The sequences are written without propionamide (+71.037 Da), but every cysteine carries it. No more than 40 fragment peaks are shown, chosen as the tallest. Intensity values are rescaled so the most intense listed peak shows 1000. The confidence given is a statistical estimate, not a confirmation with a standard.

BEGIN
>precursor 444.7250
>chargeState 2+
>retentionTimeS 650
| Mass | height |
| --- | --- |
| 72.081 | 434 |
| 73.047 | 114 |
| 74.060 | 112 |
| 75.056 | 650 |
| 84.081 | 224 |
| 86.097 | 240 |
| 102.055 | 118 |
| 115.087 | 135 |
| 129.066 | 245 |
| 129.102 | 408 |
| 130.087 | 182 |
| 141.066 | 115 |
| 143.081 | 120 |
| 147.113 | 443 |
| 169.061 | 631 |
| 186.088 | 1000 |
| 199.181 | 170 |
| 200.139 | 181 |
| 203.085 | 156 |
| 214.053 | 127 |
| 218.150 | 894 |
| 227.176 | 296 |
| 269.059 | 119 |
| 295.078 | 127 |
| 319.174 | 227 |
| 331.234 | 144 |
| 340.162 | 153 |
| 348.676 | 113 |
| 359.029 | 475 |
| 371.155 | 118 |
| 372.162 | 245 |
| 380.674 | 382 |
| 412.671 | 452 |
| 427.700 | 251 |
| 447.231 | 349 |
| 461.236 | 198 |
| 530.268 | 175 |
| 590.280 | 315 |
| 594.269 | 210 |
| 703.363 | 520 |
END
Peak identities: 147.113 -> y1; 461.236 -> y4; 590.280 -> y5; 703.363 -> y6; 186.088 -> b2; 129.102 -> y1-18; 130.087 -> y1-17; 169.061 -> b2-17; 84.081 -> immonium K-17; 86.097 -> immonium L/I; 102.055 -> immonium E
Proposed peptide: GQLENAEK 0.95
Modified residues: none | Formula: C36H61N11O15 | Monoisotopic mass: 887.4349 Da | Bonds covered: 4 of 7 | Protein match: Tetratricopeptide repeat domain 19 (TTC19, A0AAA9SNM2) | Location: 150-157 | Neutral mass: 887.435 Da | Order not shown by the fragments: G1-Q2, N5-E7

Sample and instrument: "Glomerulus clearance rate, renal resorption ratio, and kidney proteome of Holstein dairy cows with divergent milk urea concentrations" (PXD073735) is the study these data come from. In terms of species, the sample is from Bos taurus. The sample: strain: German Holstein; material: kidney cortex and medulla; medium: total mixed ration, 15% crude protein. Digestion enzyme: trypsin. Spectrometer: Q Exactive HF.